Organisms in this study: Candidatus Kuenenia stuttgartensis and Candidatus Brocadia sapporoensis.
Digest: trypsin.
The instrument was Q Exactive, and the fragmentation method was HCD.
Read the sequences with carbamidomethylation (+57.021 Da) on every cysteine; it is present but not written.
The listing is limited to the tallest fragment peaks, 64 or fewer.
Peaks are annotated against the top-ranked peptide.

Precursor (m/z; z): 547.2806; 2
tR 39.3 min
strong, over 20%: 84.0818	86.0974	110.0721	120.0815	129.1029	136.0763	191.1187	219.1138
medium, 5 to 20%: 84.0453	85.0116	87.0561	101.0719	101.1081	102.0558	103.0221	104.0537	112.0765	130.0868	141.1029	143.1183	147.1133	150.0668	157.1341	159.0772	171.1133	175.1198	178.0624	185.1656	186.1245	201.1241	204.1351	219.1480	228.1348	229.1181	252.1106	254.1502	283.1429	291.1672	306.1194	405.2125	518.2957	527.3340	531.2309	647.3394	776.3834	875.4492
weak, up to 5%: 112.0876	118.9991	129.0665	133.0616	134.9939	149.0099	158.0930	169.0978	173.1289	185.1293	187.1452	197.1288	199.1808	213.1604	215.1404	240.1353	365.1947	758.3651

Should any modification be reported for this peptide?
No.

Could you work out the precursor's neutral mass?
1092.547 Da; that is (m/z − 1.00728) times 2.

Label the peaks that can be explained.
147.1133 y1 +K | 204.1351 y2 +G | 291.1672 y3 +S | 405.2125 y4 +N | 518.2957 y5 +L | 647.3394 y6 +E | 776.3834 y7 +E | 875.4492 y8 +V | 219.1138 b2 +AF | 129.1029 y1-H2O | 130.0868 y1-NH3 | 186.1245 y2-H2O | 758.3651 y7-H2O | 191.1187 a2 | 84.0453 imm E-H2O | 84.0818 imm K-NH3 | 86.0974 imm L/I | 87.0561 imm N | 101.1081 imm K | 102.0558 imm E | 120.0815 imm F

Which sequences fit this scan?
AFVEELNSGK (99%)